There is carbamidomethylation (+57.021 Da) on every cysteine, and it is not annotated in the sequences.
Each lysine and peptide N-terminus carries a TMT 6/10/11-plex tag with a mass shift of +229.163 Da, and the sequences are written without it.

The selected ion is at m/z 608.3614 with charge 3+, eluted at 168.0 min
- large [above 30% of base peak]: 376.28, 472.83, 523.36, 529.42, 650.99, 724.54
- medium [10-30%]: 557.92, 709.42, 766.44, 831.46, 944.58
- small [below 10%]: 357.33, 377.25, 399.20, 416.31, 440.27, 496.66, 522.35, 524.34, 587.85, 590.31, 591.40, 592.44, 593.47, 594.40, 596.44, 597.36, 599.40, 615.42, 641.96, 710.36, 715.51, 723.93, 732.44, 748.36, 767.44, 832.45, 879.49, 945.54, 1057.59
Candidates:
1. SQSSLVLIGDAFK | 99%
Modifications: only the fixed ones
Calculated monoisotopic mass: 1822.0606 Da
Share of listed intensity explained: 94%
Organism: Homo sapiens
Neutral mass: 1822.062 Da
Identified fragments: 376.28 is y1, 377.25 is y1 isotope, 416.31 is b6^2+, 440.27 is y6^2+, 472.83 is b7^2+, 523.36 is y2, 524.34 is y2 isotope, 529.42 is b8^2+, 557.92 is b9^2+, 594.40 is y3, 615.42 is b10^2+, 641.96 is b11-H2O^2+, 650.99 is b11^2+, 709.42 is y4, 710.36 is y4 isotope, 724.54 is b12^2+, 732.44 is b5, 748.36 is y5-H2O, 766.44 is y5, 767.44 is y5 isotope, 831.46 is b6, 832.45 is b6 isotope, 879.49 is y6, 944.58 is b7, 945.54 is b7 isotope, 1057.59 is b8

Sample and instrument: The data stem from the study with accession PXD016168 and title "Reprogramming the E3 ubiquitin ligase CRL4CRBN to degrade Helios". Biological source: Homo sapiens. The sample: run type: fraction series; strain: Jurkat; material: cells; health: T-cell acute lymphoblastic leukemia cell line; time: 4 hours; tmt channels: vehicle (DMSO) x3, ALV1 1 µM, ALV2 1 µM; fraction: 6. The digest was prepared with trypsin. Peptides were fragmented with CID and the spectra were recorded on Orbitrap Fusion Lumos. Fragment m/z values are accurate only to about 0.5.